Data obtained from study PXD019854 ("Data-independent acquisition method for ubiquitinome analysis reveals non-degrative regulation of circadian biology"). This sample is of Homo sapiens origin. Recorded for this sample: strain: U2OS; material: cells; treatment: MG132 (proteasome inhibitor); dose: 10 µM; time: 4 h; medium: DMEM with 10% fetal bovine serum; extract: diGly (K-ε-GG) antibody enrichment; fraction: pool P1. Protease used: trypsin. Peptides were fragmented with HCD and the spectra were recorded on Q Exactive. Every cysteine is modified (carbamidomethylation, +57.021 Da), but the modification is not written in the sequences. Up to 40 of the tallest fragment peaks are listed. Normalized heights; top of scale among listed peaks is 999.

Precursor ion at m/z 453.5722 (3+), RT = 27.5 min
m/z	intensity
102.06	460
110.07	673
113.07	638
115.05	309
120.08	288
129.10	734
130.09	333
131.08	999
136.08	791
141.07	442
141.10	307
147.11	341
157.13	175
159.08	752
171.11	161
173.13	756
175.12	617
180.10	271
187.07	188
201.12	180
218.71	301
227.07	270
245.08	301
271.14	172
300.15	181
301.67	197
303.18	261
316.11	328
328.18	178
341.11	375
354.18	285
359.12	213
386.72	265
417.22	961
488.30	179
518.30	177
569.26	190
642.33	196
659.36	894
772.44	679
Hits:
1. GTEDALLK[GG]NQR 99%
PTMs: a diglycine remnant of ubiquitin on K8
Monoisotopic mass: 1357.6950 Da
Explained intensity: 45%
Bond coverage: 6 of 10
From protein: Serum response factor-binding protein 1 (SRFBP1, Q8NEF9)
Taxon: Homo sapiens
Precursor neutral mass: 1357.695 Da
Peak identities: 131.08 a2+, 417.22 y3+, 659.36 y4+, 159.08 b2+, 772.44 y5+, 175.12 y1+, 102.06 immonium E, 141.07 b2-H2O+, 316.11 internal-EDA, 386.72 y5++, 303.18 y2+, 642.33 y4-NH3+, 569.26 b6-H2O+, 300.15 internal-DAL